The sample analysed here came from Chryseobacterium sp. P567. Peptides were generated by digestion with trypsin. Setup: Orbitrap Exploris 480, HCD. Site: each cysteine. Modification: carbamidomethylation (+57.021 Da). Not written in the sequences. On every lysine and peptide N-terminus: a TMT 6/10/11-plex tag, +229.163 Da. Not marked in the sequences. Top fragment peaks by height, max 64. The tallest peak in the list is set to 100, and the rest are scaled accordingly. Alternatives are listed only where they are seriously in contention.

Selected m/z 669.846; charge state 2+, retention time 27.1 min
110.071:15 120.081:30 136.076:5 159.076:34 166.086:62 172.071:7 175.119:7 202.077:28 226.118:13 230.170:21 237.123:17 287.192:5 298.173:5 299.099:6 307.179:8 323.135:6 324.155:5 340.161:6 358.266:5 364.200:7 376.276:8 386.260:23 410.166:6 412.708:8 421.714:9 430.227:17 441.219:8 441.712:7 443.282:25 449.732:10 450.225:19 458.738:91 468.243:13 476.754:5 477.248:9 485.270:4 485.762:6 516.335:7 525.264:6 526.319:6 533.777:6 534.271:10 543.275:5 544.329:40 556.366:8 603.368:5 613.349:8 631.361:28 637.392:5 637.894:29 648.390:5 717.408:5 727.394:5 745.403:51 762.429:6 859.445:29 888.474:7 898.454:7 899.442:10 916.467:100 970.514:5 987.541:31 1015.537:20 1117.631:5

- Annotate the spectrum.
  166.086 y1 +F, 237.123 y2 +A, 324.155 y3 +S, 287.192 b1 +G, 386.260 b2 +V, 443.282 b3 +G, 544.329 b4 +T, 631.361 b5 +S, 745.403 b6 +N, 859.445 b7 +N, 916.467 b8 +G, 1015.537 b9 +V, 526.319 b4-H2O, 613.349 b5-H2O, 727.394 b6-H2O, 898.454 b8-H2O, 899.442 b8-NH3, 358.266 a2, 516.335 a4, 603.368 a5, 717.408 a6, 888.474 a8, 987.541 a9, 159.076 internal GT, 172.071 internal NG, 120.081 immonium F, 230.170 whole tag

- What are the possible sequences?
  GVGTSNNGVSAF (confidence 99%)

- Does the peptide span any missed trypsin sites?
  No missed cleavages.

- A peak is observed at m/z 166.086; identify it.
  Peak at m/z 166.086, assigned y1: the last residue (F), charge 1+.